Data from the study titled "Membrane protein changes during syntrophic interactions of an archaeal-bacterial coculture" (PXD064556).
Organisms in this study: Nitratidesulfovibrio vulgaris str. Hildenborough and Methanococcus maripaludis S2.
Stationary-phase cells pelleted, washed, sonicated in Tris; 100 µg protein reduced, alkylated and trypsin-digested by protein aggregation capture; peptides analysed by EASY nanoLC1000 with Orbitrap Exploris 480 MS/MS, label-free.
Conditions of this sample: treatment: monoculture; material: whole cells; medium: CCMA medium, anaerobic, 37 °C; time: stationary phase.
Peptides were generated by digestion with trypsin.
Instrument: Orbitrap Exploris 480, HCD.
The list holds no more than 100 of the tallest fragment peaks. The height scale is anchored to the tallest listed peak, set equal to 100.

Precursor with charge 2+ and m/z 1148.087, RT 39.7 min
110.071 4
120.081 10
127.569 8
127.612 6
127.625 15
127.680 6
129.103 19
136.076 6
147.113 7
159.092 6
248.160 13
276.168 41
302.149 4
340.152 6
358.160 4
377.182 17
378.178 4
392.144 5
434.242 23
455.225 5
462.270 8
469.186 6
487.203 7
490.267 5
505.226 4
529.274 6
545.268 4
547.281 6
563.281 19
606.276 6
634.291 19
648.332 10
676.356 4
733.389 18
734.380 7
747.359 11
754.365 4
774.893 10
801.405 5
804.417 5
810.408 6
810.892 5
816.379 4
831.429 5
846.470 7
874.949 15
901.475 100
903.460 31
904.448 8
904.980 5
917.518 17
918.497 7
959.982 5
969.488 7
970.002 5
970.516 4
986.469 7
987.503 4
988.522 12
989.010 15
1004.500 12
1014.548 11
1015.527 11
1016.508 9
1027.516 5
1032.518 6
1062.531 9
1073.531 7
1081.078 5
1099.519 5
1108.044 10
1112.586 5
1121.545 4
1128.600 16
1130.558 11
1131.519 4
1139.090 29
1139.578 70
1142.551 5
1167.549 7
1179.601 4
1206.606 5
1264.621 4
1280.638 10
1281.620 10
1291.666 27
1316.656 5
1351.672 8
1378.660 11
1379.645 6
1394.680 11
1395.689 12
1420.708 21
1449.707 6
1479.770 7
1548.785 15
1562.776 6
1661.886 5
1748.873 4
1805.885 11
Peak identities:
mz,ion
901.475,y9
1139.578,precursor-NH3^2+
276.168,y2
903.460,b16^2+
1139.090,precursor-H2O^2+
1291.666,y12
1420.708,y13
1128.600,y11
874.949,b15^2+
1548.785,b13
1395.689,b11 iso1
1004.500,b8
1805.885,b16
1014.548,y10
747.359,b6
1394.680,b11
120.081,imm. F
774.893,b13^2+
1281.620,b10
487.203,b4
986.469,b8-H2O
969.488,y17^2+
1167.549,b9
469.186,b4-H2O
136.076,imm. Y
529.274,y5-H2O
547.281,y5
340.152,b3-H2O
831.429,b14^2+
392.144,int. DEF
490.267,y4
904.980,y16^2+
1661.886,y15
804.417,y8
358.160,b3
1748.873,b15
505.226,int. LDEF
Hits:
1. ELDEFLKEYNIPGISGVDTR - 99%
Formula: C102H159N25O35
Calculated monoisotopic mass: 2294.1430 Da
Share of listed intensity explained: 53%
Bond coverage: 15 of 19
Species: Methanococcus maripaludis
Measured neutral mass: 2294.159 Da
Looks chimeric with: ATFGIGPGDKATFDALGIEWTK, charge 2, m/z 1148.09; its peaks: y1 147.113, y2 248.160, b4 377.182, y3 434.242, y4 563.281, y6 733.389, y7 846.470, b11 1015.527, y10 1179.601, b14 1378.660, b15 1449.707, b16 1562.776